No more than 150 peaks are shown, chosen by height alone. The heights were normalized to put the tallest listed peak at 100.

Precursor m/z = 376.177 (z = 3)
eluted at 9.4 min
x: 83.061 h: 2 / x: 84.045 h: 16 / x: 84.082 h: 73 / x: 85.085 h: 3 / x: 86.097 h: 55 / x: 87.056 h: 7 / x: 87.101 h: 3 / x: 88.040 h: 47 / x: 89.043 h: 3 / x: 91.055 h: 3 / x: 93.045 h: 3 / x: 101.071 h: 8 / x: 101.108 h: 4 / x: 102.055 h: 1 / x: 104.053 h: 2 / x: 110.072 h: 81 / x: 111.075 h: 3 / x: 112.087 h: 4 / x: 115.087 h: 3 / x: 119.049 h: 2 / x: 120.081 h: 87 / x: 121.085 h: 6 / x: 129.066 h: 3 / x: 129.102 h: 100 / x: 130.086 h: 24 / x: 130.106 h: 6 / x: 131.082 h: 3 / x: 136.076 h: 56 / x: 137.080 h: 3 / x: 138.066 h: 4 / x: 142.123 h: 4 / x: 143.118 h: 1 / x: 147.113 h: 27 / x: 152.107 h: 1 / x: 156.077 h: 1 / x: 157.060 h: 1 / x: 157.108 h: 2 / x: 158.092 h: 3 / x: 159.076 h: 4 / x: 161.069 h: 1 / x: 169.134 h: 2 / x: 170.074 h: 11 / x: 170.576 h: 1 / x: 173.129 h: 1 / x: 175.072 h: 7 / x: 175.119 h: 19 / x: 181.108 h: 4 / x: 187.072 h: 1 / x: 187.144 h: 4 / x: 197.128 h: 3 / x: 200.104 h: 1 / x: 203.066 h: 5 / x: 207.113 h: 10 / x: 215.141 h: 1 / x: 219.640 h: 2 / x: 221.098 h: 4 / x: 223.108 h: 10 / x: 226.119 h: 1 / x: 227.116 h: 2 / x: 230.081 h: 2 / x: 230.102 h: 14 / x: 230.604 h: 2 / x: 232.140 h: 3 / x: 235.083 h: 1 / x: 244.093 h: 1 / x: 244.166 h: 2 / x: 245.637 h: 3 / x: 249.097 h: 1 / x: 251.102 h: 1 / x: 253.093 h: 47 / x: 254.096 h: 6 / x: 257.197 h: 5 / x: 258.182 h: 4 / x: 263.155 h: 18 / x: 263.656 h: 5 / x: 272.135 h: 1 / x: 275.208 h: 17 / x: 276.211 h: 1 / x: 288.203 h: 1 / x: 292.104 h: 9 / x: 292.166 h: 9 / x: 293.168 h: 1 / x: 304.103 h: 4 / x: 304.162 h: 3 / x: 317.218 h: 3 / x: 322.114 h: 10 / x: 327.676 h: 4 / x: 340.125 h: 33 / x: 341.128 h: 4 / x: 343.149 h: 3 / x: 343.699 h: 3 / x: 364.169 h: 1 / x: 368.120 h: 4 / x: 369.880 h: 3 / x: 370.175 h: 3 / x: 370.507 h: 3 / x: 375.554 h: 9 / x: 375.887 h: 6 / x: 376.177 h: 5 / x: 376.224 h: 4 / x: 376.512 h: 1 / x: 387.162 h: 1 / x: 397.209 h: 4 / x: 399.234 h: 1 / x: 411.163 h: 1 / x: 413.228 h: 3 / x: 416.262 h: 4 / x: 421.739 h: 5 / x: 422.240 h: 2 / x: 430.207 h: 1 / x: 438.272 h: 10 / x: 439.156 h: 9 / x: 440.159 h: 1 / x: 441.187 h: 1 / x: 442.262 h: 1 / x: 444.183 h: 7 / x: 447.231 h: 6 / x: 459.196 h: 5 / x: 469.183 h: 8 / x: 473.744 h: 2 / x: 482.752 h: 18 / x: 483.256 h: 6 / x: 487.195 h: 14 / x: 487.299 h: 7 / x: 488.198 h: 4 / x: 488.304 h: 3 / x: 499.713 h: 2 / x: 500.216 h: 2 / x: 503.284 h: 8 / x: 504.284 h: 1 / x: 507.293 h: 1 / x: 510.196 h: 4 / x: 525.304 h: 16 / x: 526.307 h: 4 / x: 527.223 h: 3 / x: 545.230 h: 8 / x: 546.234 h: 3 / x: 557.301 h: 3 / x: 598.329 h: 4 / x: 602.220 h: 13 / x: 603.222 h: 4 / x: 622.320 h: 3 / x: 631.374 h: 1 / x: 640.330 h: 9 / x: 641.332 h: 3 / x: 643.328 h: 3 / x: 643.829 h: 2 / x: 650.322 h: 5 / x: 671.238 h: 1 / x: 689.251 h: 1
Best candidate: HDSFDSYKK - 99%
Molecular formula: C50H71N13O17; Backbone bonds with an ion: 7 of 8
Identified fragments: 84.082 (imm K-NH3); 85.085 (imm K-NH3 iso1); 88.040 (imm D); 89.043 (imm D iso1); 101.108 (imm K); 110.072 (imm H); 111.075 (imm H iso1); 120.081 (imm F); 121.085 (imm F iso1); 129.102 (y1-H2O); 130.086 (y1-NH3); 130.106 (y1-H2O iso1); 136.076 (imm Y); 137.080 (imm Y iso1); 147.113 (y1); 175.072 (int(DS-CO)); 203.066 (int(DS)); 219.640 (y3++); 223.108 (int(SY-CO)); 235.083 (b2-H2O); 251.102 (int(SY)); 253.093 (b2); 254.096 (b2 iso1); 257.197 (y2-H2O); 258.182 (y2-NH3); 263.155 (y4++); 263.656 (y4++ iso1); 275.208 (y2); 276.211 (y2 iso1); 292.166 (int(YK)); 293.168 (int(YK) iso1); 322.114 (b3-H2O); 340.125 (b3); 341.128 (b3 iso1); 370.175 (prec-H2O+++); 370.507 (prec-H2O+++ iso1); 376.177 (prec+++); 376.512 (prec+++ iso1); 438.272 (y3); 459.196 (a4); 469.183 (b4-H2O); 487.195 (b4); 488.198 (b4 iso1); 507.293 (y4-H2O); 525.304 (y4); 526.307 (y4 iso1); 602.220 (b5); 603.222 (b5 iso1); 622.320 (y5-H2O); 640.330 (y5); 641.332 (y5 iso1); 671.238 (b6-H2O); 689.251 (b6)

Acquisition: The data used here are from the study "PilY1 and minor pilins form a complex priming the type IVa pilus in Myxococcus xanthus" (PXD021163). Sample organism: Myxococcus xanthus DK 1622. Sample conditions: strain: DK1622 derivative. Peptides were generated by digestion with trypsin. The measurements were made on Q Exactive.